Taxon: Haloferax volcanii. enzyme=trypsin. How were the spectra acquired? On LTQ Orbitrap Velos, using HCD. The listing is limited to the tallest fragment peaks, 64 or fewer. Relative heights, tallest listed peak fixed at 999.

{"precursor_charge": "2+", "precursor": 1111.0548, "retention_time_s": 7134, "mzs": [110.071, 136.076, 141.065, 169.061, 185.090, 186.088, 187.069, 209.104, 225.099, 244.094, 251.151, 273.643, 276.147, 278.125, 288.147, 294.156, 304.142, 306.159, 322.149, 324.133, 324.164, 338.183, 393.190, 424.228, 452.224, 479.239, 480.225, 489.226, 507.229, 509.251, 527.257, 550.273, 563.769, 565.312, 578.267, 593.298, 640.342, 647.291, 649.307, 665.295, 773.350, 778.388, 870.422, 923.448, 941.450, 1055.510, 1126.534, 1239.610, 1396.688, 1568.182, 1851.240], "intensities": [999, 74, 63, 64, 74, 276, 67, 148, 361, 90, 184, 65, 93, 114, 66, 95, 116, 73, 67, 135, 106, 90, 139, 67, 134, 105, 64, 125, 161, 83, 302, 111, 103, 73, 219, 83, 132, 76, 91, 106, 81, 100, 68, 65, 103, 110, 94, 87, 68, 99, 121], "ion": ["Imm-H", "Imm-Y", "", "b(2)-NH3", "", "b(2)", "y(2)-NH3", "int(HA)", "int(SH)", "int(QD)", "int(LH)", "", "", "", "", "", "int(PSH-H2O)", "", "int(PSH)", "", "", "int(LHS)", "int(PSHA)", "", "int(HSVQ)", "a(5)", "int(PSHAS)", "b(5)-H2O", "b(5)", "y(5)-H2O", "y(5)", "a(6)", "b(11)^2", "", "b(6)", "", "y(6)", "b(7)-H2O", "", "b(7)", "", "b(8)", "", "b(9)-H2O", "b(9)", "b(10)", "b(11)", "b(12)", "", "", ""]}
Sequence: ANPSHASLYNALQDVLHSVQG
Certainty: 99%
Chemical formula: C96H149N29O32
Matched intensity: 75%
Bond coverage: 11 of 20
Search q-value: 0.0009